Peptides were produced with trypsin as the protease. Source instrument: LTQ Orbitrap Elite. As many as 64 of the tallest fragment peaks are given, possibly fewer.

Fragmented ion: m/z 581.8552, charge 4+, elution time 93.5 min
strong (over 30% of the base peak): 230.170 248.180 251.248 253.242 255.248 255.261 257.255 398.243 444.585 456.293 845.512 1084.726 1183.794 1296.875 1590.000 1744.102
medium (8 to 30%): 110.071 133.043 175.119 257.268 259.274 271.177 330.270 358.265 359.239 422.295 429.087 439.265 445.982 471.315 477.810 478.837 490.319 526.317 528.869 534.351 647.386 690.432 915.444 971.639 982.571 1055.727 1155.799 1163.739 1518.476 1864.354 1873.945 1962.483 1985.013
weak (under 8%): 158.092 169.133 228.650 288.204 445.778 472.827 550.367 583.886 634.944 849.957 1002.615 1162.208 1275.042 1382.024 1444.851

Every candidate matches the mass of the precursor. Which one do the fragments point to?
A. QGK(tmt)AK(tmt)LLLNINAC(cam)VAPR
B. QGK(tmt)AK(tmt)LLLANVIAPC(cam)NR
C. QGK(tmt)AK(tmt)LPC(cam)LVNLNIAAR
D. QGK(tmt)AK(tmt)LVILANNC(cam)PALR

Option D. The counts of b and y ions that match are 3 for A, 3 for B, 3 for C and 10 for D.

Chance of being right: 0.99
Assignments:
imm C(cam): 133.04
a2: 158.09
y1: 175.12
y4 2+: 228.65
whole tag: 230.17
y2-NH3: 271.18
y2: 288.20
y3: 359.24
y4-NH3: 439.27
y4: 456.29
b5-NH3 2+: 477.81
b3-NH3: 526.32
b6-NH3 2+: 534.35
b7-NH3 2+: 583.89
y8: 915.44
b5: 971.64
b6: 1084.73
a7: 1155.80
b7: 1183.79
b8: 1296.88